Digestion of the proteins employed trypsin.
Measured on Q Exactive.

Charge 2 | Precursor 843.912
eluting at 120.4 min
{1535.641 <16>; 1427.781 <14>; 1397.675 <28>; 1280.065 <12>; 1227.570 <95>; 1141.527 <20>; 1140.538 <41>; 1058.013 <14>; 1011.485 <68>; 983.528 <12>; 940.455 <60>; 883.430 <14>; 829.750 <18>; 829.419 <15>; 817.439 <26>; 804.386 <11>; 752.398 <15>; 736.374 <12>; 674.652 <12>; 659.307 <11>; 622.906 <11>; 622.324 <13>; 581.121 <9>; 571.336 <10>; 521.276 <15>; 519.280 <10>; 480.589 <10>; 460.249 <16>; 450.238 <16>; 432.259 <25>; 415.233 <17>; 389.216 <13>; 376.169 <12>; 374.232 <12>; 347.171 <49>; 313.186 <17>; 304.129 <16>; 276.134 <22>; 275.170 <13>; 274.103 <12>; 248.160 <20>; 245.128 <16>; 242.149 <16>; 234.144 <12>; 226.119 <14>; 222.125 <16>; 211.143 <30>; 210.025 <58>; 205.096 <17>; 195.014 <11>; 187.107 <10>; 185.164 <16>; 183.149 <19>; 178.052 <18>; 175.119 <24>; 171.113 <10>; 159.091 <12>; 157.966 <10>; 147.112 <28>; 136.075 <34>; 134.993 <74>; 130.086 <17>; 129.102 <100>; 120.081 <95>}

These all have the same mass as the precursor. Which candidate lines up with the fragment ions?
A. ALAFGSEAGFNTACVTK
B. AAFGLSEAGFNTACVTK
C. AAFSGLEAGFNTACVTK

Final answer: B, AAFGLSEAGFNTACVTK.

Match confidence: 99%
Ions assigned:
129.102 y_1-H2O+
1227.570 y_12+
120.081 imm F
1011.485 y_10+
940.455 y_9+
347.171 b_4+
1140.538 y_11+
147.112 y_1+
1397.675 y_14+
432.259 a_5+
276.134 internal AFG
248.160 y_2+
130.086 y_1-NH3+
450.238 y_4+
460.249 b_5+
521.276 y_5+
883.430 y_8+
622.324 y_6+
389.216 internal AFGL
736.374 y_7+
804.386 b_9+